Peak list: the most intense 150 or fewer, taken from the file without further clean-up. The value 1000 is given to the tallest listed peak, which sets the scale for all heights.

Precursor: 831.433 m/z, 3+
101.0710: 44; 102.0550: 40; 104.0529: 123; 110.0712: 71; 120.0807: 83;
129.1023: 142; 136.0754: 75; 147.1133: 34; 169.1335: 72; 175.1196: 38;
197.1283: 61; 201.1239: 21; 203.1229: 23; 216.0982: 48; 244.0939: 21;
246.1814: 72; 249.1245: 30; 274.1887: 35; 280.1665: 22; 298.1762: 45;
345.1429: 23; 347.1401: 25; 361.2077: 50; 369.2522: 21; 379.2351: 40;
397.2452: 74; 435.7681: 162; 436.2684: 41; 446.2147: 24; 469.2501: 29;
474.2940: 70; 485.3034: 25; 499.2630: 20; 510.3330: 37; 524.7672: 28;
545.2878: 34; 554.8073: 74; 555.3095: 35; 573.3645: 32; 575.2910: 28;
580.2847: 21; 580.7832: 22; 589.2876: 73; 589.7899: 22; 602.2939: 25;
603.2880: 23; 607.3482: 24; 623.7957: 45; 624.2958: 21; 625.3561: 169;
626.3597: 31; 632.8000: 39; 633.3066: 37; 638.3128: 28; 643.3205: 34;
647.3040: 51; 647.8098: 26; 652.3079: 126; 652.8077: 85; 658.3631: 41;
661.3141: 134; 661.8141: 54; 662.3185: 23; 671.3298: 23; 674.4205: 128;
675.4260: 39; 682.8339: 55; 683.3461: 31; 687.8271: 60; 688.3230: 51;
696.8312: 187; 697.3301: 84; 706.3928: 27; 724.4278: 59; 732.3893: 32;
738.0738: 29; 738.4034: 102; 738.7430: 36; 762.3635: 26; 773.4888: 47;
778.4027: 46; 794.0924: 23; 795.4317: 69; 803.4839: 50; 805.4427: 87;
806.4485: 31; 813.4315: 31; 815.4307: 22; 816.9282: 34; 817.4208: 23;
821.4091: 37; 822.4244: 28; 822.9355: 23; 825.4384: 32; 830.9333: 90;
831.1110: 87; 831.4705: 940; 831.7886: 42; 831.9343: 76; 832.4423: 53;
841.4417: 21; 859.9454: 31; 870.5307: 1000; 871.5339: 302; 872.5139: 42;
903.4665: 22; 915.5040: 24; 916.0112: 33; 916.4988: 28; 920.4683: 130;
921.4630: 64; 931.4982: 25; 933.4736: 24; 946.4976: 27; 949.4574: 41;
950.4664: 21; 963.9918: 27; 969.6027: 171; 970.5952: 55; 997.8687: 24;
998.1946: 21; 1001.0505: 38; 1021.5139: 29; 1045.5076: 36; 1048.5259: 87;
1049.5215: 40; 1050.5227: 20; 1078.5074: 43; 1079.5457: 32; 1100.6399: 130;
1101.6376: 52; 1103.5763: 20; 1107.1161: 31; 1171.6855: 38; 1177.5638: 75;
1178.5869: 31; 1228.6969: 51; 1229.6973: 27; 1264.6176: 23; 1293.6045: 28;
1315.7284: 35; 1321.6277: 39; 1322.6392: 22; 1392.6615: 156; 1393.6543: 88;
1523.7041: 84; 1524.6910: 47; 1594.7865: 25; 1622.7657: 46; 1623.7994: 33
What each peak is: 101.0710 [Q immonium]; 102.0550 [E immonium]; 104.0529 [M immonium]; 120.0807 [F immonium]; 129.1023 [a2]; 147.1133 [y1]; 169.1335 [int(VP-CO)]; 197.1283 [int(VP)]; 201.1239 [int(VT)]; 216.0982 [int(SGA)]; 244.0939 [int(DQ)]; 246.1814 [y2]; 280.1665 [int(PVT-H2O)]; 298.1762 [int(PVT)]; 345.1429 [int(QES)]; 347.1401 [int(SGAM)]; 361.2077 [y3]; 397.2452 [int(VPVT)]; 435.7681 [y8++]; 436.2684 [y8++ iso1]; 474.2940 [y4]; 485.3034 [y9++]; 510.3330 [int(PVTVI)]; 524.7672 [b9++]; 545.2878 [b5]; 573.3645 [y5]; 580.2847 [b10-H2O++]; 580.7832 [b10-NH3++]; 589.2876 [b10++]; 589.7899 [b10++ iso1]; 623.7957 [b11-H2O++]; 624.2958 [b11-H2O++ iso1]; 625.3561 [int(PVTVID)]; 626.3597 [int(PVTVID) iso1]; 632.8000 [b11++]; 633.3066 [b11++ iso1]; 652.3079 [b12-H2O++]; 652.8077 [b12-H2O++ iso1]; 658.3631 [b6]; 661.3141 [b12++]; 661.8141 [b12++ iso1]; 662.3185 [b12++ iso2]; 674.4205 [y6]; 675.4260 [y6 iso1]; 687.8271 [b13-H2O++]; 688.3230 [b13-H2O++ iso1]; 696.8312 [b13++]; 697.3301 [b13++ iso1]; 762.3635 [b14++]; 773.4888 [y7]; 778.4027 [y15-NH3++]; 805.4427 [b7]; 806.4485 [b7 iso1]; 825.4384 [p-H2O+++]; 870.5307 [y8]; 871.5339 [y8 iso1]; 920.4683 [b8]; 969.6027 [y9]; 1048.5259 [b9]; 1049.5215 [b9 iso1]; 1050.5227 [b9 iso2]; 1100.6399 [y10]; 1101.6376 [y10 iso1]; 1171.6855 [y11]; 1177.5638 [b10]; 1228.6969 [y12]; 1229.6973 [y12 iso1]; 1264.6176 [b11]; 1315.7284 [y13]; 1321.6277 [b12]; 1322.6392 [b12 iso1]; 1392.6615 [b13]; 1393.6543 [b13 iso1]; 1523.7041 [b14]; 1622.7657 [b15]
Likeliest peptide: VGMTRLFDQESGAMVPVTVIDVK (confidence 0.99)
Modified residues: none
Theoretical neutral mass: 2491.2815 Da
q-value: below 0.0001
Organism: Akkermansia muciniphila
Stretches of unproven order: V1-R5

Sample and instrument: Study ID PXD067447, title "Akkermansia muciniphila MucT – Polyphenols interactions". Sample from Akkermansia muciniphila ATCC BAA-835. Protease used: trypsin. Note that the data were acquired on Orbitrap Exploris 480 with HCD fragmentation.